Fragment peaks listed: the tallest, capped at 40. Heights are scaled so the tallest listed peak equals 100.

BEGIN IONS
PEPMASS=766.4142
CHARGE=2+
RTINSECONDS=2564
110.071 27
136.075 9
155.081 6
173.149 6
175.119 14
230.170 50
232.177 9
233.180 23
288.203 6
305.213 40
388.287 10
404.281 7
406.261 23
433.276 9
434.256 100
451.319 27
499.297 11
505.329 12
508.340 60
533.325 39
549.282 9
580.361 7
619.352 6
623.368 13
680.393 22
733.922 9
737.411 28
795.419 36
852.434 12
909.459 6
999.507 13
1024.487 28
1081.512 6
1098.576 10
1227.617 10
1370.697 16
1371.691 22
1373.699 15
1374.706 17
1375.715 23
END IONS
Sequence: (+304.21)-EVFDNDGK(+304.21) (prob. 99%)
Precursor mass error: -2.4 ppm
Matched intensity: 60%
Bond coverage: 7 of 7
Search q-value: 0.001
From protein: Protein phosphatase 3 catalytic subunit alpha (PPP3CA, Q08209)
Position in protein: 33-40
Taxon: Homo sapiens
Precursor neutral mass: 1530.814 Da
Peaks accounted for:
b1 434.26
y2 508.34
whole tag 305.21
b2 533.33
b4 795.42
b6 1024.49
y4 737.41
y1 451.32
a1 406.26
b3 680.39
y3 623.37
y6 999.51
y5 852.43
a2 505.33
y7 1098.58
b5 909.46
b7 1081.51

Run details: Organism(s): Homo sapiens. Sample details: strain: PC3; fraction: 5. Digested with trypsin. Note that the data were acquired on Q Exactive with HCD fragmentation.